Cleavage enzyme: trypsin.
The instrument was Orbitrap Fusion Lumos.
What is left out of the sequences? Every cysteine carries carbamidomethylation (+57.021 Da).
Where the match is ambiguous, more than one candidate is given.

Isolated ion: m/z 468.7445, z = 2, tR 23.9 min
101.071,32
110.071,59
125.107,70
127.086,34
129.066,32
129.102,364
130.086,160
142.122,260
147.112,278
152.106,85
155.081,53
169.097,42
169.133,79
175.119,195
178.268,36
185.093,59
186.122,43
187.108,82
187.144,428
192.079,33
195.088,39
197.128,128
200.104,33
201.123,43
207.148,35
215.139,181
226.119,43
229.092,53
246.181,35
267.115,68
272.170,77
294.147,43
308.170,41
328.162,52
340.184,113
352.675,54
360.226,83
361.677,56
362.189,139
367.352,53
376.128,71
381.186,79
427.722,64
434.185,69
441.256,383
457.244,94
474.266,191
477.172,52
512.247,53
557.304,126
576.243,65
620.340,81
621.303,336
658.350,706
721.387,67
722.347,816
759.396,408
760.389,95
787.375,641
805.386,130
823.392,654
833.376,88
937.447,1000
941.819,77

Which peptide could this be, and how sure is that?
1) LTTM(+15.99)NNVK 99%

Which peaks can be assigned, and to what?
129.102 -> y1-H2O, 130.086 -> y1-NH3, 147.112 -> y1, 187.144 -> a2, 197.128 -> b2-H2O, 215.139 -> b2, 246.181 -> y2, 328.162 -> NNV internal, 352.675 -> y6-H2O 2+, 360.226 -> y3, 361.677 -> y6 2+, 376.128 -> M(+15.99)NN internal, 457.244 -> y4-NH3, 474.266 -> y4, 477.172 -> TM(+15.99)NN internal, 557.304 -> y5-CH4SO, 621.303 -> y5, 658.350 -> y6-CH4SO, 722.347 -> y6, 759.396 -> y7-CH4SO, 805.386 -> y7-H2O, 823.392 -> y7